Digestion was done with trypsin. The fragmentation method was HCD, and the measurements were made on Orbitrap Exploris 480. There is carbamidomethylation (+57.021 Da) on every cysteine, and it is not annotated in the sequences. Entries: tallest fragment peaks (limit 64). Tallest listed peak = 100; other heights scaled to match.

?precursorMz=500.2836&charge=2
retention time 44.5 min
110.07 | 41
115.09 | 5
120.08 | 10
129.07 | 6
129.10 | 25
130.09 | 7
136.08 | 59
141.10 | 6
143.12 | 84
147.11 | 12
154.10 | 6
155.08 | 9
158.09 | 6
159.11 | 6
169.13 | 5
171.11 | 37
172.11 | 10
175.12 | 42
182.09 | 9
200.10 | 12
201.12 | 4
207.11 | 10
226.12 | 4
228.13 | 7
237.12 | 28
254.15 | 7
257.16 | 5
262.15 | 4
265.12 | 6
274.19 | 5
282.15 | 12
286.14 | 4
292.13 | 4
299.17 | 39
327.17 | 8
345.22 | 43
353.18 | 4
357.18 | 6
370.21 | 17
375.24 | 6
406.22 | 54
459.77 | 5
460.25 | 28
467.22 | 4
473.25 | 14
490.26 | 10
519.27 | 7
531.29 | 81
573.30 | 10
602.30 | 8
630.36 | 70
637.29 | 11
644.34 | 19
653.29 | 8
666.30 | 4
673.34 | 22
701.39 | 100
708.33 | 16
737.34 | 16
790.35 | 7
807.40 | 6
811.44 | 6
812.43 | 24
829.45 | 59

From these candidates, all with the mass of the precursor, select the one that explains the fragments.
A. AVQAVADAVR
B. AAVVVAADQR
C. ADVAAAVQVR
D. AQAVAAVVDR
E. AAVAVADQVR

Option A, AVQAVADAVR.

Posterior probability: 0.99
Peak annotations:
y1 175.12
y2 274.19
y3 345.22
y4 460.25
y5 531.29
y6 630.36
y7 701.39
y8 829.45
b2 171.11
b3 299.17
b4 370.21
y1-NH3 158.09
y2-NH3 257.16
y8-H2O 811.44
y8-NH3 812.43
y8-H2O²⁺ 406.22
b3-NH3 282.15
b4-NH3 353.18
a2 143.12
internal QA-CO 172.11
internal QA 200.10
internal VQ 228.13
internal VAD 286.14
internal AVAD 357.18
Looks chimeric with: GAYAM[+15.9949]DISR, 2+, precursor 500.23. Ions: b2 129.07, y2 262.15, b3 292.13, y3 375.24, y4 490.26, y5 637.29, y6 708.33